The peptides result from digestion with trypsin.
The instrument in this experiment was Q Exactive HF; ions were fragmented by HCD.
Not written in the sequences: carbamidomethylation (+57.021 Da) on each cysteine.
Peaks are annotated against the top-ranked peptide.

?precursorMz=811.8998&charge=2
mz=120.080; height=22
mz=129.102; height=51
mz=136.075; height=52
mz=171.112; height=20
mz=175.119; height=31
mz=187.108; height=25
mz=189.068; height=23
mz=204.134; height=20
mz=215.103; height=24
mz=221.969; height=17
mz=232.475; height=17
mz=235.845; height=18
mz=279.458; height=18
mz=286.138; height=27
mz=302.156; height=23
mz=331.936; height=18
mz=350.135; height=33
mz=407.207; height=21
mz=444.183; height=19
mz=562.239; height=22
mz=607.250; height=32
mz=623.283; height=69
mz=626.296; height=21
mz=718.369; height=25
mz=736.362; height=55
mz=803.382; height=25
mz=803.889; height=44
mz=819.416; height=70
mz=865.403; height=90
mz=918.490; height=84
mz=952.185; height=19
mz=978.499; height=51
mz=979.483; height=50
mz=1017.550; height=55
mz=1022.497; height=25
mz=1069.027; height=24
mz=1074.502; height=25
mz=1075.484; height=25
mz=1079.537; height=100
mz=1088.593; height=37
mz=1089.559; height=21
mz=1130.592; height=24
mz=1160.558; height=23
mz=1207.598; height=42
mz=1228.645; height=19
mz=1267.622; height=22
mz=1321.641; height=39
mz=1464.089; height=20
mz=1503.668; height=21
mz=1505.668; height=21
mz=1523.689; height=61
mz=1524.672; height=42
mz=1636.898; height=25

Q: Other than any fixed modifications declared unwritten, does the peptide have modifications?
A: Modifications to report: none.

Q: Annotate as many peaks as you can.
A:
m/z 175.119: y1+
m/z 407.207: y3+
m/z 623.283: y5+
m/z 736.362: y6+
m/z 865.403: y7+
m/z 978.499: y8+
m/z 1079.537: y9+
m/z 1207.598: y10+
m/z 1321.641: y11+
m/z 189.068: b2+
m/z 302.156: b3+
m/z 803.382: prec-NH3++
m/z 803.889: prec-NH3++ 13C

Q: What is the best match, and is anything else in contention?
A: MGLNQTLELSEMTR
Est. probability: 99%
Close rivals: nothing close

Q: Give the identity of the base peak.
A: m/z 1079.537 is due to y9+, that is, the last 9 residues (TLELSEMTR), charge 1+.